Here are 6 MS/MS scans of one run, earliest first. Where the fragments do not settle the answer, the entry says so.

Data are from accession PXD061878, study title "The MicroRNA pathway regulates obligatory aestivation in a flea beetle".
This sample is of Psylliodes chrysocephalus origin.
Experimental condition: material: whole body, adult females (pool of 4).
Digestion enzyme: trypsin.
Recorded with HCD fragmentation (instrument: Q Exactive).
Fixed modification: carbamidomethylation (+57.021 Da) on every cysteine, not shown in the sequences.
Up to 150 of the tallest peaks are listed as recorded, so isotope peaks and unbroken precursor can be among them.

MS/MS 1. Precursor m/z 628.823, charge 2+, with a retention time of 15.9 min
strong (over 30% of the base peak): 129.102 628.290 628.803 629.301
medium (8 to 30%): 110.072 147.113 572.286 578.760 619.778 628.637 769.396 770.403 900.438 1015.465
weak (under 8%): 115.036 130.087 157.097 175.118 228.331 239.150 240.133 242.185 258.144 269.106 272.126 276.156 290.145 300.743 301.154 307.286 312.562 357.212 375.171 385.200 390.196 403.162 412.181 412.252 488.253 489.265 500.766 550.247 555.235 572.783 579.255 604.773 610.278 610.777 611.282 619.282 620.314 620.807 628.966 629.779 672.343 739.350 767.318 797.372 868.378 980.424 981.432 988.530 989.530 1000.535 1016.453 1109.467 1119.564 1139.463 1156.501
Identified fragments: 175.118 -> y1, 242.185 -> b2, 357.212 -> b3, 375.171 -> KDM internal, 385.200 -> y7²⁺, 488.253 -> b4, 572.286 -> y10²⁺, 572.783 -> y10²⁺ isotope, 620.314 -> precursor-NH3²⁺, 672.343 -> y6, 769.396 -> y7, 770.403 -> y7 isotope, 900.438 -> y8, 1015.465 -> y9
Best candidate: LKDMPTNANPR, 0.80

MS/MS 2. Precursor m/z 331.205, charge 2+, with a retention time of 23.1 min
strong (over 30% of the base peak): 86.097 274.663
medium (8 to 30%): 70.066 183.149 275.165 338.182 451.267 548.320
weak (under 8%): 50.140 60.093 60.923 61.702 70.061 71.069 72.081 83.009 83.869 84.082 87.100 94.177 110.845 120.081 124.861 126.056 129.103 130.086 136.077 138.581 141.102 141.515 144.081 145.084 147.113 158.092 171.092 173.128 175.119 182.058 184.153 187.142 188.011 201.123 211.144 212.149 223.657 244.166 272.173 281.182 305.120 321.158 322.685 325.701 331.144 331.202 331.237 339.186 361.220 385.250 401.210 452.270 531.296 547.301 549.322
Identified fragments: no assignments
Best candidate: no confident match

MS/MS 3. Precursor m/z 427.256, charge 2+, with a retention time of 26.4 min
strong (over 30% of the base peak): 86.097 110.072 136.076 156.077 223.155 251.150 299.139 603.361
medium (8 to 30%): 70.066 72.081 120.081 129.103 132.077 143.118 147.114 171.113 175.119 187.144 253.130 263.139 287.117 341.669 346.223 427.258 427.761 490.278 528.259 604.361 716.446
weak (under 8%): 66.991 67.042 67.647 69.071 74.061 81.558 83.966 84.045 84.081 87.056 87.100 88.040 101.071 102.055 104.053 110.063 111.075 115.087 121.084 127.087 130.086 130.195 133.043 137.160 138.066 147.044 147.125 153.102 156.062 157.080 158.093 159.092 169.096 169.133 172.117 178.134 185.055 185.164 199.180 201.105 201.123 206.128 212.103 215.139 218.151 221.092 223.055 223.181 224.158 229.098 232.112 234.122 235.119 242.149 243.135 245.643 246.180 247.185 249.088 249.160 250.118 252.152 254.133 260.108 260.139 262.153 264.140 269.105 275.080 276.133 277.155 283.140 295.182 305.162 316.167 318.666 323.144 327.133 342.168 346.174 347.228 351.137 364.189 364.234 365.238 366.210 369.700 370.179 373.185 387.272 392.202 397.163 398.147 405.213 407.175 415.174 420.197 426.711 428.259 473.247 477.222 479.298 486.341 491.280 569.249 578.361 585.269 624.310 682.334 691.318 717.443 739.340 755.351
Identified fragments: no assignments
Best candidate: none found

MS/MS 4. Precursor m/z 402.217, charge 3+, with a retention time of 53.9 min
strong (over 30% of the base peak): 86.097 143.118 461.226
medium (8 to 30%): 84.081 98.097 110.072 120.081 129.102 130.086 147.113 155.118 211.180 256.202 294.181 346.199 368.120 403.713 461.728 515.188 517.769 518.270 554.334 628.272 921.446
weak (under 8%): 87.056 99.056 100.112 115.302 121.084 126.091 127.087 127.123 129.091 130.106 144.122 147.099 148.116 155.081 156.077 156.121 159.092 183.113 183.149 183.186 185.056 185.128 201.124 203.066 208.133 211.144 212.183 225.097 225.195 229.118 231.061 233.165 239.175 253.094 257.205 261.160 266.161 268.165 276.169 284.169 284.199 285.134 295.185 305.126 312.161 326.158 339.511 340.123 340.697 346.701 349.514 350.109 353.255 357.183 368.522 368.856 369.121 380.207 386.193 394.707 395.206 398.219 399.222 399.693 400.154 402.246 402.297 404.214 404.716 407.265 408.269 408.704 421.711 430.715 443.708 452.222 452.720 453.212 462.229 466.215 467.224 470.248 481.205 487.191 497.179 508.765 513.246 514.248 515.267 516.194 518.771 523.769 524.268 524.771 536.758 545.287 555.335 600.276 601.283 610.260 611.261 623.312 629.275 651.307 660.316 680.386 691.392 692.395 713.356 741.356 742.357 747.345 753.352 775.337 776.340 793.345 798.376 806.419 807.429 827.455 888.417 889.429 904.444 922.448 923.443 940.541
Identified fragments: no assignments
Best candidate: unassigned

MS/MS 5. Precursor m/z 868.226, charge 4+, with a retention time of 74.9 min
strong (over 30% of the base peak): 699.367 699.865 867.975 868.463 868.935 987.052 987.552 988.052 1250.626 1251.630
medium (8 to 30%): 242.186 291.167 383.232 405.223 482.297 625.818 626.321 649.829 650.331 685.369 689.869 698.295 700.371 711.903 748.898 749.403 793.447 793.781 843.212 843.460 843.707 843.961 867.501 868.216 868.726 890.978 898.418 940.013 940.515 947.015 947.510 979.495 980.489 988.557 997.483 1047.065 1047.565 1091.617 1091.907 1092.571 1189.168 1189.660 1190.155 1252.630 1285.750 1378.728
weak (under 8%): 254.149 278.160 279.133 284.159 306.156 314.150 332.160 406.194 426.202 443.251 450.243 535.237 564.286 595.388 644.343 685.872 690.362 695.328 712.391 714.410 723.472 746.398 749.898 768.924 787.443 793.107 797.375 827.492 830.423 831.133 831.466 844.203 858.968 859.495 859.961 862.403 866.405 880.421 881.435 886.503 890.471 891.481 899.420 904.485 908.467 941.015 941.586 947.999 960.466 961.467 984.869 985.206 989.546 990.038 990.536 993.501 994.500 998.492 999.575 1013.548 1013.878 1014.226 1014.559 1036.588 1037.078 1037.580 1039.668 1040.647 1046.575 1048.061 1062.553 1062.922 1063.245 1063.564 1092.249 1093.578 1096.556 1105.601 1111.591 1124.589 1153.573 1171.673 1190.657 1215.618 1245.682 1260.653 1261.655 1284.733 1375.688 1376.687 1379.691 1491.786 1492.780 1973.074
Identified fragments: no assignments
Best candidate: no confident match

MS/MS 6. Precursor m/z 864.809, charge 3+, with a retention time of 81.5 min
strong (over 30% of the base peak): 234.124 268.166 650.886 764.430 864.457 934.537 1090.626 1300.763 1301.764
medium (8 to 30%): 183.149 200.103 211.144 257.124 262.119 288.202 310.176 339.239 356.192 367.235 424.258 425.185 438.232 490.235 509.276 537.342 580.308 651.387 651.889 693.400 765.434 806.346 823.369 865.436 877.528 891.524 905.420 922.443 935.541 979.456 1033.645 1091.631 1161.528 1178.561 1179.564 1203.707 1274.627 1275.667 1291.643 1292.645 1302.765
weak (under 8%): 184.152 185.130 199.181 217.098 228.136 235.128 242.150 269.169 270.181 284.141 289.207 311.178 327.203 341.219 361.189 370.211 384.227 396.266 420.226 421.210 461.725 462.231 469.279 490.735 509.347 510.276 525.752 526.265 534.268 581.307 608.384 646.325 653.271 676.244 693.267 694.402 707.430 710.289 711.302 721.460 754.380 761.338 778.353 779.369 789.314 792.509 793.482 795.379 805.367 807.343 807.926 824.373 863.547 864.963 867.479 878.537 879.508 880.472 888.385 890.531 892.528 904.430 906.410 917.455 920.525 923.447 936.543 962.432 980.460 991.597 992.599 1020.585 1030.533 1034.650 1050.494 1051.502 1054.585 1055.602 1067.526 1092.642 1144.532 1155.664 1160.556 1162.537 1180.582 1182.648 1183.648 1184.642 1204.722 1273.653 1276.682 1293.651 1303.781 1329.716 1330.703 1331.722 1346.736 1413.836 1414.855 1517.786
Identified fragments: no assignments
Best candidate: no reliable match